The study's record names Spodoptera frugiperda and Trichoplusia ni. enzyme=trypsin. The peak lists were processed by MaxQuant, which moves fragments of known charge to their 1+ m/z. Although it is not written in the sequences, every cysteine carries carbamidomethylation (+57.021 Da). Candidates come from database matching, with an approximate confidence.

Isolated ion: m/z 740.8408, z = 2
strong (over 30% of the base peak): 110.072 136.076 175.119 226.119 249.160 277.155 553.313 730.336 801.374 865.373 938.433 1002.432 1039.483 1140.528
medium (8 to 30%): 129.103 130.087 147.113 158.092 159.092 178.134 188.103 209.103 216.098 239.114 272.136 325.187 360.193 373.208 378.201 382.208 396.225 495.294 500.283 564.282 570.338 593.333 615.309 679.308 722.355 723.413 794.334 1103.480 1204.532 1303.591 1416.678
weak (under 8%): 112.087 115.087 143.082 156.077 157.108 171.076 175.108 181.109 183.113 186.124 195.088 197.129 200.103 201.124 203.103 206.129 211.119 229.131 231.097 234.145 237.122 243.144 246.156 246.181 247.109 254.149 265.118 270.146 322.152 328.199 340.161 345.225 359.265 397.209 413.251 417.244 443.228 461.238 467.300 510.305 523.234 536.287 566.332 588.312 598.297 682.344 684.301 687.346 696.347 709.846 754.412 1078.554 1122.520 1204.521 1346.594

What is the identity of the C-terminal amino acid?
That is arginine (R).

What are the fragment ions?
y1 +R	175.119
y3 +LE	417.244
y4 +M[Oxidation]	564.282
y5 +D	679.308
y6 +D	794.334
y7 +A	865.373
y8 +H	1002.432
y9 +T	1103.480
y10 +T	1204.521
y11++ +Y	684.301
b2 +LY	277.155
b3 +T	378.201
b6 +THA	687.346
y1-H2O	157.108
y1-NH3	158.092
y4-CH4SO	500.283
y5-CH4SO	615.309
y6-CH4SO	730.336
y7-CH4SO	801.374
y8-CH4SO	938.433
y9-CH4SO	1039.483
y10-CH4SO	1140.528
y11-CH4SO	1303.591
b3-H2O	360.193
b4-H2O	461.238
b5-H2O	598.297
a2	249.160
TTH-H2O internal	322.152
TTH internal	340.161
imm. H	110.072
imm. R-NH3	112.087
imm. Y	136.076

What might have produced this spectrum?
LYTTHADDM[Oxidation]LER (0.99)